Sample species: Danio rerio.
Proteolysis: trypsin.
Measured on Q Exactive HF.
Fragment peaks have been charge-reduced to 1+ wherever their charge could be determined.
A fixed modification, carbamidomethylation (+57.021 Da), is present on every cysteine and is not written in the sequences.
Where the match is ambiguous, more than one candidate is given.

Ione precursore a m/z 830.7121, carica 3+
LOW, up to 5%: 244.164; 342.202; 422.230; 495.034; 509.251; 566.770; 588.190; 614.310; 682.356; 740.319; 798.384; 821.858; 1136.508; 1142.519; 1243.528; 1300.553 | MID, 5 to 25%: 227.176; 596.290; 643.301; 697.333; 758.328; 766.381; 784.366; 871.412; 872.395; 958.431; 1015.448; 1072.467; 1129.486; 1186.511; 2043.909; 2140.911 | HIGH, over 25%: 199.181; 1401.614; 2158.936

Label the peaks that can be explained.
422.230 -> y4; 509.251 -> y5; 596.290 -> y6; 697.333 -> y7; 784.366 -> y8; 871.412 -> y9; 958.431 -> y10; 1015.448 -> y11; 1072.467 -> y12; 1129.486 -> y13; 1186.511 -> y14; 1243.528 -> y15; 1300.553 -> y16; 227.176 -> b2; 342.202 -> b3; 614.310 -> b7; 199.181 -> a2

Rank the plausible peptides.
1) LLDGGASSMISTGGGGGGGSSSTSSSSTK | 0.99

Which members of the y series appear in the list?
y4, y5, y6, y7, y8, y9, y10, y11, y12, y13, y14, y15 and y16.

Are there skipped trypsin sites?
Zero.